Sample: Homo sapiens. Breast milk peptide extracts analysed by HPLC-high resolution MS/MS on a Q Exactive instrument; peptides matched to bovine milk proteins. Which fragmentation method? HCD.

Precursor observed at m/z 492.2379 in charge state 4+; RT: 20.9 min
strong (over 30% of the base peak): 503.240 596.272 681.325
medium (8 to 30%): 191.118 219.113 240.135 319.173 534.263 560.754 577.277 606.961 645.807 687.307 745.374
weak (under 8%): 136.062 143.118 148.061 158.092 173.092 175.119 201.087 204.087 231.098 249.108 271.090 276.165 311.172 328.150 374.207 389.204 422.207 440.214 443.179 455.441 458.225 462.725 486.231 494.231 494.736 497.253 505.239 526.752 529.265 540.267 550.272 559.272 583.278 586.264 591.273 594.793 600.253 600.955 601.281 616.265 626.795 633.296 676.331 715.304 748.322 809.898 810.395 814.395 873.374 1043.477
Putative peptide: FAEEKAVADTRDQADGSR
Certainty: near certain
Alternative assignments: none close
PTMs: none; Molecular formula: C80H128N26O32; Error: +1.9 ppm; Matched intensity: 71%; Cleavages seen: 14 of 17; Source protein: Polymeric immunoglobulin receptor (PIGR, P01833); Position in protein: 605-622; Precursor neutral mass: 1964.922 Da
Annotation: {"y1-NH3": 158.092, "AE-CO internal": 173.092, "y1": 175.119, "a2": 191.118, "AE internal": 201.087, "b2": 219.113, "y3": 319.173, "AEEK internal": 458.225, "y9-H2O 2+": 494.231, "y14 3+": 497.253, "y9 2+": 503.240, "y5": 505.239, "y15 3+": 540.267, "y10 2+": 560.754, "y16 3+": 583.278, "y11 2+": 596.272, "y17 3+": 606.961, "y6-NH3": 616.265, "y6": 633.296, "y12 2+": 645.807, "b6": 676.331, "y13 2+": 681.325, "y14 2+": 745.374, "y7": 748.322, "y15 2+": 809.898, "y15 2+ iso1": 810.395}